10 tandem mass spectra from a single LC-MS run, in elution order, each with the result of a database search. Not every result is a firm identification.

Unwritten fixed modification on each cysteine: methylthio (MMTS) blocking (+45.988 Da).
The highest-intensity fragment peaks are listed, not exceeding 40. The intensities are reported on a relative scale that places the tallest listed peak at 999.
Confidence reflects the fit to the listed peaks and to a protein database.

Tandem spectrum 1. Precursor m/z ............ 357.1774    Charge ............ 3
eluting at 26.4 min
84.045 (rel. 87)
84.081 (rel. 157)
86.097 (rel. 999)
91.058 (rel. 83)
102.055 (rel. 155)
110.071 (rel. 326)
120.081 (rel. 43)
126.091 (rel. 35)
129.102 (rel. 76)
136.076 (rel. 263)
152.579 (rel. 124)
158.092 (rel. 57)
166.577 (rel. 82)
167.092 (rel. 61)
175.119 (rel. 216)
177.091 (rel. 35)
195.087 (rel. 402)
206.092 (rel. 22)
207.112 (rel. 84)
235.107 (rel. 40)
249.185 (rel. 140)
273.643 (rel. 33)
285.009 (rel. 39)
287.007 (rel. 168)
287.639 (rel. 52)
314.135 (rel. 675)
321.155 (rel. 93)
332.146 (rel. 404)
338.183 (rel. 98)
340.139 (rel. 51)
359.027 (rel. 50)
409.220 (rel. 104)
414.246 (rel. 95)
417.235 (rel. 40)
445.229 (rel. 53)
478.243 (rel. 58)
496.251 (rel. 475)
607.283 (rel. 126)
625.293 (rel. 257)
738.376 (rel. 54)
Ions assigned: 84.045 (E-H2O immonium), 86.097 (L/I immonium), 102.055 (E immonium), 110.071 (H immonium), 136.076 (Y immonium), 158.092 (y1-NH3), 166.577 (b3++), 167.092 (a2), 175.119 (y1), 195.087 (b2), 207.112 (int(AY-CO)), 235.107 (int(AY)), 287.639 (b5++), 314.135 (b3-H2O), 321.155 (y2-NH3), 332.146 (b3), 338.183 (y2), 409.220 (y3), 417.235 (a4), 445.229 (b4), 478.243 (y4-H2O), 496.251 (y4), 607.283 (y5-H2O), 625.293 (y5), 738.376 (y6)
Rank 1: HGHIESAYR
Probability: 99%
Intensity explained: 82%
Backbone bonds with an ion: 7 of 8
Neutral mass: 1068.510 Da
Stretches of unproven order: H1-G2

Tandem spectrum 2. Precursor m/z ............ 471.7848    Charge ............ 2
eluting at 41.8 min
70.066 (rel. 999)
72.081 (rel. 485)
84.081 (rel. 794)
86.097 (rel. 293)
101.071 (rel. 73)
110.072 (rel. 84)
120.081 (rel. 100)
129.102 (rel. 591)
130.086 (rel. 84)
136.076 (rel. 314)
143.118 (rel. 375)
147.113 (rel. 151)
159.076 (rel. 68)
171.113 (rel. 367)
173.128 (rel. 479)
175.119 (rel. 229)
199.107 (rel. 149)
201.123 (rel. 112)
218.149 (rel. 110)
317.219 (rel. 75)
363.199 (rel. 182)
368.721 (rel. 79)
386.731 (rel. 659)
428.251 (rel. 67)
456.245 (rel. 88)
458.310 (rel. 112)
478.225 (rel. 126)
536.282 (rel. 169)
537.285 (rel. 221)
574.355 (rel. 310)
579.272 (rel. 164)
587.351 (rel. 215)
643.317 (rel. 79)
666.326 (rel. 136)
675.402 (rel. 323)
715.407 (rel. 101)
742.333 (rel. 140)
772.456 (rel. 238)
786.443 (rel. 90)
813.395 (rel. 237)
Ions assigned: 70.066 (P immonium), 72.081 (V immonium), 84.081 (K-NH3 immonium), 129.102 (y1-H2O), 130.086 (y1-NH3), 143.118 (a2), 147.113 (y1), 171.113 (b2), 199.107 (int(PT)), 201.123 (y2-NH3), 218.149 (y2), 317.219 (y3), 386.731 (y8++), 456.245 (int(PTTGV)), 574.355 (y6), 675.402 (y7), 772.456 (y8)
Rank 1: VAPTTGVVAK
Probability: 99%
Intensity explained: 61%
Backbone bonds with an ion: 6 of 9
Neutral mass: 941.555 Da
Stretches of unproven order: V1-A2, T5-V7
Likely interfering peptide: ASAQEAIVR, charge 2, m/z 472.76; its peaks: 159.076 (b2), 175.119 (y1), 458.310 (y4), 587.351 (y5), 715.407 (y6), 786.443 (y7)

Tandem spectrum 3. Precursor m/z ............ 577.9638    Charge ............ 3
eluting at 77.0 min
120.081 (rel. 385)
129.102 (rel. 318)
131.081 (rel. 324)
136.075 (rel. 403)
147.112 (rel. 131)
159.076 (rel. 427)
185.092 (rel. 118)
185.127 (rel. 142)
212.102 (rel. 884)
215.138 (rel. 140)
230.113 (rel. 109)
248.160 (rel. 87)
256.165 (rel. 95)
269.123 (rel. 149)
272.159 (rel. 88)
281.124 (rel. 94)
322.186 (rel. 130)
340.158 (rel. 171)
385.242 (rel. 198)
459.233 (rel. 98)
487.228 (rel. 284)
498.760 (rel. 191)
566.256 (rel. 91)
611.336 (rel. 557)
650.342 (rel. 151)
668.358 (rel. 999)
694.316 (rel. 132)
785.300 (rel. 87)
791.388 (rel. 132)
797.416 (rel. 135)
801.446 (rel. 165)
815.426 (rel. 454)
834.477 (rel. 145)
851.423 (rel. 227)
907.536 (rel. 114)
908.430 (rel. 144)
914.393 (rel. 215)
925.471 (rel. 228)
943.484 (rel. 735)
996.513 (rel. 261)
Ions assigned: 129.102 (y1-H2O), 147.112 (y1), 791.388 (y7)
Rank 1: VNDLKEEISNVQESK
Probability: 60%
Neutral mass: 1730.870 Da

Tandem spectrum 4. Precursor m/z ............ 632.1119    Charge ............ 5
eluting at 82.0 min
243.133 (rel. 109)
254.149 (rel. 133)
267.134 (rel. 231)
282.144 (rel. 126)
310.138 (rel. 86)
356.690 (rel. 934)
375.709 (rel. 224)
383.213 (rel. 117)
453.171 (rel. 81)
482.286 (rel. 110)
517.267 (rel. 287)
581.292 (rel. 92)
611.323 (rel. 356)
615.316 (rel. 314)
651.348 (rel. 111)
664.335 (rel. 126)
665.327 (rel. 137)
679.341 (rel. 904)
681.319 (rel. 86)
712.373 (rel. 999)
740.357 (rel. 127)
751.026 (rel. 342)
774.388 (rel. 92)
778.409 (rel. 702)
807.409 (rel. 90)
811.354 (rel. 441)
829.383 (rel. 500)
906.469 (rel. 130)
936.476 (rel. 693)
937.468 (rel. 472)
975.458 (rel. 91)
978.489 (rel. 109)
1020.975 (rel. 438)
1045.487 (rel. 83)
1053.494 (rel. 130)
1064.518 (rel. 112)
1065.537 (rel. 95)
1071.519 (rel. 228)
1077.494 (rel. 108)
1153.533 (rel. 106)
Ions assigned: 383.213 (y3), 453.171 (int(HGEE)), 482.286 (y4), 611.323 (y5), 651.348 (a6), 679.341 (b6), 751.026 (y18+++), 774.388 (y6), 778.409 (b7), 906.469 (b8), 937.468 (y7), 1020.975 (y16++), 1077.494 (y17++), 1153.533 (y9)
Rank 1: ILHGEEVQPITDEEREKTDYYEVAHR
Probability: 90%
Intensity explained: 38%
Backbone bonds with an ion: 11 of 25
Neutral mass: 3155.523 Da
Stretches of unproven order: I1-E6, T11-K17, T18-D19, A24-R26

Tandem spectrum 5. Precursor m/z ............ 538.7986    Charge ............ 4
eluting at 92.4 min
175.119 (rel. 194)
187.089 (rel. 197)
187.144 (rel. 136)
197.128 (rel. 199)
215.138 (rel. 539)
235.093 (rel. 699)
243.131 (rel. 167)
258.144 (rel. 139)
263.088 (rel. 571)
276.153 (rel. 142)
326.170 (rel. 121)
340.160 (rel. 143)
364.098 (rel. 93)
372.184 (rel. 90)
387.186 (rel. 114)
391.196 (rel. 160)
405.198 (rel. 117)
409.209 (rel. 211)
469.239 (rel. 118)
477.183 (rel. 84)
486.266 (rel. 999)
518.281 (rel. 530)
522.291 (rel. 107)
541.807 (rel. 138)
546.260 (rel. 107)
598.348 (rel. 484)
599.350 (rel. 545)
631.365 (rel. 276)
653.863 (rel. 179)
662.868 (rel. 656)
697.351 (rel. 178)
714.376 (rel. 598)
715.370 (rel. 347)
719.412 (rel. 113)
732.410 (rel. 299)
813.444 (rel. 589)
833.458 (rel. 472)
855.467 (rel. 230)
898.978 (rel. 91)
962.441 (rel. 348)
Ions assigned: 175.119 (y1), 372.184 (int(NKE)), 387.186 (int(KEE)), 541.807 (y9++), 546.260 (y4), 598.348 (y10++), 653.863 (y11-H2O++), 662.868 (y11++), 697.351 (b6-H2O), 719.412 (y12++), 855.467 (y7), 898.978 (y15++)
Rank 1: LNKEETIELARPVLQQDR
Probability: 90%
Intensity explained: 22%
Backbone bonds with an ion: 8 of 17
Neutral mass: 2151.165 Da
Stretches of unproven order: L1-K3, E4-T6, A10-R11, P12-L14, Q15-D17

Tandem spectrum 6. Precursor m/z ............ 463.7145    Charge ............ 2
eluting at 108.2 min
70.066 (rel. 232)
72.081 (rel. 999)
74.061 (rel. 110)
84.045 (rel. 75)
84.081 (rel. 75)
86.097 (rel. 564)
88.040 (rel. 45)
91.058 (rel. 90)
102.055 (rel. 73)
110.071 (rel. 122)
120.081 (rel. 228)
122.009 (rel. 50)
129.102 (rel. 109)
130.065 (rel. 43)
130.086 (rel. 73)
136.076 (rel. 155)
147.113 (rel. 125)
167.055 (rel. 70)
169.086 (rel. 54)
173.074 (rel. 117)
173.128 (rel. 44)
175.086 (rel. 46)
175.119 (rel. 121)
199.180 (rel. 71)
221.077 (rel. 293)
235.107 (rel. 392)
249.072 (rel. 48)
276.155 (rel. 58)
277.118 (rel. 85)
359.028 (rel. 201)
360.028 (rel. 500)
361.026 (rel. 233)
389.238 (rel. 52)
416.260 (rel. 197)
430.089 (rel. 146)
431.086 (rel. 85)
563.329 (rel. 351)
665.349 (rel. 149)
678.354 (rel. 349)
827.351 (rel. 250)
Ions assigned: 72.081 (V immonium), 86.097 (L/I immonium), 88.040 (D immonium), 120.081 (F immonium), 175.119 (y1), 221.077 (a2), 249.072 (b2), 416.260 (y4), 563.329 (y5), 678.354 (y6), 827.351 (y7)
Rank 1: VCDFGLAR
Probability: 99%
Intensity explained: 49%
Backbone bonds with an ion: 5 of 7
Neutral mass: 925.414 Da
Stretches of unproven order: G5-A7

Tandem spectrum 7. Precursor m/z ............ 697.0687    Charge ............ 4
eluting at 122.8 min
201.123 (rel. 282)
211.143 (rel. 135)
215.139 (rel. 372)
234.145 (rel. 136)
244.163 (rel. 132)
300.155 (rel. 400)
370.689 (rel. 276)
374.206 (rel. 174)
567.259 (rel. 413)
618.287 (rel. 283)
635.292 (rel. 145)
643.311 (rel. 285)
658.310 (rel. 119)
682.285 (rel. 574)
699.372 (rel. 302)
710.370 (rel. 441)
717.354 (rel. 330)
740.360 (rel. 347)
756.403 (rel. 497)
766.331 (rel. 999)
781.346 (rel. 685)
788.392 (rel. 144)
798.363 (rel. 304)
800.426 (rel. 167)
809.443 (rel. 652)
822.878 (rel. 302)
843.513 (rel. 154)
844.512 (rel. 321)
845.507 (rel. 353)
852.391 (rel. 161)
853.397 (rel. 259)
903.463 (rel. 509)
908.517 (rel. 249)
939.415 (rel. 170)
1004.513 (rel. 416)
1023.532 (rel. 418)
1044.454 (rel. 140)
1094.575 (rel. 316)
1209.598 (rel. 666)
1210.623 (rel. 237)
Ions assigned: 234.145 (y2), 567.259 (y4), 618.287 (y5-CH4SO), 643.311 (b11++), 682.285 (y5), 717.354 (y6-CH4SO), 766.331 (b13++), 781.346 (y6), 788.392 (y7-CH4SO), 822.878 (b14++), 852.391 (y7), 939.415 (y8)
Rank 1: IGYFTQHHVDSMDLTTSAVDWM[+15.9949]SK
Probability: 90%
Intensity explained: 34%
Backbone bonds with an ion: 9 of 23
Neutral mass: 2784.246 Da
Stretches of unproven order: I1-S11, M12-D13, W21-M22, S23-K24

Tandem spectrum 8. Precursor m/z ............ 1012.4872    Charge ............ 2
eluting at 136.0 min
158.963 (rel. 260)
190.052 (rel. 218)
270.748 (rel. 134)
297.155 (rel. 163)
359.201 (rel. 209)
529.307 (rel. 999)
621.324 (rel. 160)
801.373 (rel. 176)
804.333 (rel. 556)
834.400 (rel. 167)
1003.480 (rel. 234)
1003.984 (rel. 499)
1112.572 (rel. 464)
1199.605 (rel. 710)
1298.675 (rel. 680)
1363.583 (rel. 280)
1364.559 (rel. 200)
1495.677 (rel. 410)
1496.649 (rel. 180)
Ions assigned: 359.201 (y3), 529.307 (y5), 1003.480 (parent-H2O++), 1003.984 (parent-NH3++), 1495.677 (b12)
Rank 1: ELDELRDTFFNDGLPSR
Probability: 60%
Neutral mass: 2022.960 Da

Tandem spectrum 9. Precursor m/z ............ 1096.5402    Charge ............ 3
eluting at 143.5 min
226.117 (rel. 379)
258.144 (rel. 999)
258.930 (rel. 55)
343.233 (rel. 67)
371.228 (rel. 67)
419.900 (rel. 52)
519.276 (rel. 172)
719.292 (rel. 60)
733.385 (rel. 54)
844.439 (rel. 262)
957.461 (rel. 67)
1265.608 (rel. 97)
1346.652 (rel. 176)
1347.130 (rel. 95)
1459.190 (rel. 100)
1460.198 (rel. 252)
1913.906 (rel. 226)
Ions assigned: 226.117 (int(PQ)), 258.144 (b3), 343.233 (a4), 371.228 (b4), 519.276 (y5), 844.439 (y8), 957.461 (y17++), 1459.190 (y27++), 1913.906 (y17)
Rank 1: SVALPQYGTGDALTPEWEGSIRDPIDATEAK
Probability: 60%
Neutral mass: 3286.599 Da

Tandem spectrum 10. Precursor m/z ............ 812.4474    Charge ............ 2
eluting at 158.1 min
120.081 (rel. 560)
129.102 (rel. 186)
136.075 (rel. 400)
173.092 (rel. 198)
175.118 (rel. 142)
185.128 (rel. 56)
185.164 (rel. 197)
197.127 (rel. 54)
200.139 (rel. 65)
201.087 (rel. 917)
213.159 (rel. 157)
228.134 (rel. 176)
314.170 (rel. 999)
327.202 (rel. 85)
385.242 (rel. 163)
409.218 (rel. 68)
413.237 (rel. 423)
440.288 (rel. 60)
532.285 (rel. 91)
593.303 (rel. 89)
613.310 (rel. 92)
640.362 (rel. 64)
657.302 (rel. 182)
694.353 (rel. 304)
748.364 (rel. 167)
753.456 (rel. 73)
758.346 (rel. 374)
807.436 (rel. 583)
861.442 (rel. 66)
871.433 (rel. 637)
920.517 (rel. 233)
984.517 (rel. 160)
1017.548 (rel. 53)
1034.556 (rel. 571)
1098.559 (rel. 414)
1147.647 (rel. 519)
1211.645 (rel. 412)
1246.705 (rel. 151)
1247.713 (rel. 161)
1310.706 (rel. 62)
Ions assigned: 120.081 (F immonium), 173.092 (a2), 175.118 (y1), 185.164 (int(IV-CO)), 200.139 (int(LN-CO)), 201.087 (b2), 213.159 (int(IV)), 228.134 (int(LN)), 314.170 (b3), 327.202 (int(VLN)), 385.242 (a4), 409.218 (y3), 413.237 (b4), 440.288 (int(IVLN)), 593.303 (y5-CH4SO), 640.362 (b6), 657.302 (y5), 694.353 (y6-CH4SO), 753.456 (b7), 758.346 (y6), 807.436 (y7-CH4SO), 871.433 (y7), 920.517 (y8-CH4SO), 984.517 (y8), 1034.556 (y9-CH4SO), 1098.559 (y9), 1147.647 (y10-CH4SO), 1211.645 (y10), 1246.705 (y11-CH4SO), 1247.713 (y11-CH4SO iso1), 1310.706 (y11)
Rank 1: AEIVLNILTTM[+15.9949]FSR
Probability: 90%
Intensity explained: 89%
Backbone bonds with an ion: 10 of 13
Neutral mass: 1622.880 Da
Stretches of unproven order: A1-E2, T10-M11, F12-S13

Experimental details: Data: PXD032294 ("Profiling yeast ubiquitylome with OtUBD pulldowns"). Material from Saccharomyces cerevisiae was analysed. The study tests an affinity resin built from a high-affinity ubiquitin-binding domain (OtUBD) for enriching ubiquitylated proteins from budding yeast lysates. One experiment compares OtUBD resin with a control resin under native and denaturing lysis. A second compares OtUBD-enriched ubiquitylomes of wild-type yeast with E3 ligase deletion strains (bre1Δ, pib1Δ) by label-free quantitation. Recorded for this sample: material: whole cell lysate, affinity pulldown eluate; medium: YPD; time: mid-exponential phase. Enzyme: trypsin. Instrument: Q Exactive.